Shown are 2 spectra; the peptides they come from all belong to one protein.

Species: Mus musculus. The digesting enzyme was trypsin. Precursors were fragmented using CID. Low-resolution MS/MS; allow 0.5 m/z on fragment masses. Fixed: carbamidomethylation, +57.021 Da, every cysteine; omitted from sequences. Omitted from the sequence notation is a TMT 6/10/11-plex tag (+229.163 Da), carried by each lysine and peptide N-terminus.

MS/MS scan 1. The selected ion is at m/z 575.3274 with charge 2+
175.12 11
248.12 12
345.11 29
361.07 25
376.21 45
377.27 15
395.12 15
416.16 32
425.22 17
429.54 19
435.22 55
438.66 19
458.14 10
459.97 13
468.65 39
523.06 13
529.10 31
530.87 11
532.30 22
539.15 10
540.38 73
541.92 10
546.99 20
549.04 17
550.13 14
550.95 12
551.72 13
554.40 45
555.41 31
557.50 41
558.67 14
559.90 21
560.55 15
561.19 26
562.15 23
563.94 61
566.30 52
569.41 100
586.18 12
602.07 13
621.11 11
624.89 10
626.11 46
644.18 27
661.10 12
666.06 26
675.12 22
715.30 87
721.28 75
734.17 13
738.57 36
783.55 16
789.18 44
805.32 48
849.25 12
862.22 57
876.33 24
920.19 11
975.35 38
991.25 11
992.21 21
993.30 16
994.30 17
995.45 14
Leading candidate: DAIGEFIR (confident)
Explained peaks: 175.12 (y_1), 345.11 (b_1), 416.16 (b_2), 435.22 (y_3), 529.10 (b_3), 563.94 (y_4), 566.30 (p-H2O^2+), 586.18 (b_4), 621.11 (y_5), 715.30 (b_5), 734.17 (y_6), 805.32 (y_7), 862.22 (b_6), 975.35 (b_7)

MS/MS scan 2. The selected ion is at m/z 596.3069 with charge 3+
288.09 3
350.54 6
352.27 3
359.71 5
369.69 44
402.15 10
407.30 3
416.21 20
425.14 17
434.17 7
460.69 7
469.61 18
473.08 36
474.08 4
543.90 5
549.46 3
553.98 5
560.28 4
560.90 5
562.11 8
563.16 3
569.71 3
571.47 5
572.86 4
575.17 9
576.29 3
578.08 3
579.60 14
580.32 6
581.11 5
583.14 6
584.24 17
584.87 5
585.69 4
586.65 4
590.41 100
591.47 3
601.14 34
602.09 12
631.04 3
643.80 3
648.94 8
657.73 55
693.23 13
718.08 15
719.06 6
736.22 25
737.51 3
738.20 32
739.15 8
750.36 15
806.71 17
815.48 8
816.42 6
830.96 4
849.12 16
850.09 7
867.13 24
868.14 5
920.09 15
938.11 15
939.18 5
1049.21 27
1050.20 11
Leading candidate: CTASSLAEHQANLR (confident)
Explained peaks: 288.09 (y_2), 369.69 (y_6^2+), 402.15 (y_3), 425.14 (y_7-H2O^2+ or b_6^2+), 434.17 (y_7^2+), 469.61 (y_8^2+), 473.08 (y_4), 474.08 (y_4 isotope), 562.11 (b_3), 563.16 (b_3 isotope), 569.71 (y_10^2+), 583.14 (y_5-H2O), 590.41 (p-H2O^3+), 601.14 (y_5), 602.09 (y_5 isotope), 631.04 (b_4-H2O), 648.94 (b_4 or y_12^2+), 657.73 (b_10^2+), 693.23 (b_11^2+), 718.08 (b_5-H2O), 719.06 (b_5-H2O isotope), 736.22 (b_5), 738.20 (y_6), 739.15 (y_6 isotope), 750.36 (b_12^2+), 806.71 (b_13^2+), 849.12 (b_6), 850.09 (b_6 isotope), 867.13 (y_7), 868.14 (y_7 isotope), 920.09 (b_7), 938.11 (y_8), 939.18 (y_8 isotope), 1049.21 (b_8), 1050.20 (b_8 isotope)

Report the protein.
Ras/Rap GTPase-activating protein SynGAP (Syngap1, F6SEU4).

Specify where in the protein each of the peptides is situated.
DAIGEFIR (508-515), CTASSLAEHQANLR (531-544).

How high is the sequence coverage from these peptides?
That is 22 of 1340 residues, so 2%.